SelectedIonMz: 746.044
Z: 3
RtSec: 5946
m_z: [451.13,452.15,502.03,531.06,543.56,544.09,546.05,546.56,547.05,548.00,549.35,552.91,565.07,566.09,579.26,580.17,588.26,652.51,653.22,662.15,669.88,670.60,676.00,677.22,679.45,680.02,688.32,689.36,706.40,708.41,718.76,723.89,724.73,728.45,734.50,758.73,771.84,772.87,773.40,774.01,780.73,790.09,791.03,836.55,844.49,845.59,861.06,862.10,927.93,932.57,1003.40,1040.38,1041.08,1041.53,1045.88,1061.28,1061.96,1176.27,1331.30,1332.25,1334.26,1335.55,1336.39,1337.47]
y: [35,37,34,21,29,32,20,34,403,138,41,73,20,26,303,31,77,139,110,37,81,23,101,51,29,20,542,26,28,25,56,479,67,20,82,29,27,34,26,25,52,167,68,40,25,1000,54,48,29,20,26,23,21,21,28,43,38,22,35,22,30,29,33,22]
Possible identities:
#1 (tmtpro)-LQSLQETAEAANEPM(ox)QR	99%
Mods: a TMTpro tag on the N-terminus and oxidation on M15
Elemental formula: C86[13C]7H155N25[15N]2O34S
Calculated monoisotopic mass: 2235.1126 Da
Matched intensity: 66%
Cleavages seen: 8 of 16
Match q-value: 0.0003
Observed mass: 2235.110 Da
Interpreted peaks:
y9 2+	531.06
b2	546.05
y4	547.05
y4 isotope	548.00
b8-H2O 2+	579.26
b9 2+	652.51
y5	676.00
b10 2+	688.32
b11 2+	723.89
y6	790.09
y6 isotope	791.03
y15 2+ or b13 2+	845.59
y7	861.06
b6	1003.40
y9	1061.28

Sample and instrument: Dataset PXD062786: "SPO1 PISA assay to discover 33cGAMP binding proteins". Species sampled: Bacillus phage SPO1. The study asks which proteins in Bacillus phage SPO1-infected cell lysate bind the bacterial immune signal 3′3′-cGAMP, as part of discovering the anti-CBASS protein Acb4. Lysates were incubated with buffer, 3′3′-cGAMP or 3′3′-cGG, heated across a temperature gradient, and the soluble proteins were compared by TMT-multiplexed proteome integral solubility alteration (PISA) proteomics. Sample conditions: material: phage-infected cell lysate; extract: soluble protein after heat treatment (PISA); multiplexed conditions: buffer control, 3′3′-cGAMP 200 µM, 3′3′-cGG 200 µM; heat gradient 48–58 °C. Digestion enzyme: trypsin. Spectra were recorded on Orbitrap Eclipse using CID fragmentation. Fragments were measured at unit resolution, so match them within 0.5 m/z.